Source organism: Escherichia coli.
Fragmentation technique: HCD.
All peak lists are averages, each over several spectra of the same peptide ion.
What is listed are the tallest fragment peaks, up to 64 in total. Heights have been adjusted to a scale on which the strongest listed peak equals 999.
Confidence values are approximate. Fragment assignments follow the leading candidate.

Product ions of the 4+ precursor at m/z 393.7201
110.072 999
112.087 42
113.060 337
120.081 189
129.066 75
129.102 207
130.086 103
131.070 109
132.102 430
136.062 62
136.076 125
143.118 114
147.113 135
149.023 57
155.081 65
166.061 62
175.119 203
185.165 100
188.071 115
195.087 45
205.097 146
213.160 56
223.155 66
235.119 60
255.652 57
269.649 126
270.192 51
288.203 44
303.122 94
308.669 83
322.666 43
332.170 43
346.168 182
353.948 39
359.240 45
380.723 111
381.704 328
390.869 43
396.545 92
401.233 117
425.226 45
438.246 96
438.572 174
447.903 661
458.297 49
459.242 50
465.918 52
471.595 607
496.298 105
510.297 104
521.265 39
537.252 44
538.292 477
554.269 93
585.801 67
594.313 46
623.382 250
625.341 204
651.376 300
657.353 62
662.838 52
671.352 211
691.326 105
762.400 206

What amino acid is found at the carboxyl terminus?
Leucine or isoleucine, written L/I.

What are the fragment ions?
y1 +L 132.102, b2 +RL 270.192, b3 +M 401.233, b4 +H 538.292, b4(2+) 269.649, b5 +I 651.376, b7(2+) +HE 459.242, b9(2+) +NR 594.313, b9(3+) 396.545, b11(2+) +PG 671.352, b11(3+) 447.903, y2-H2O 213.160, b4-NH3 521.265, b9-NH3(2+) 585.801, b11-NH3(2+) 662.838, a4 510.297, a5 623.382, int NRPG 425.226, int HENR 537.252, imm. H 110.072, imm. R-NH3 112.087

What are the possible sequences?
1. RLMHIHENRPGVL - 99%

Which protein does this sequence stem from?
D-3-phosphoglycerate dehydrogenase (serA, P0A9T0), residues 339 to 351.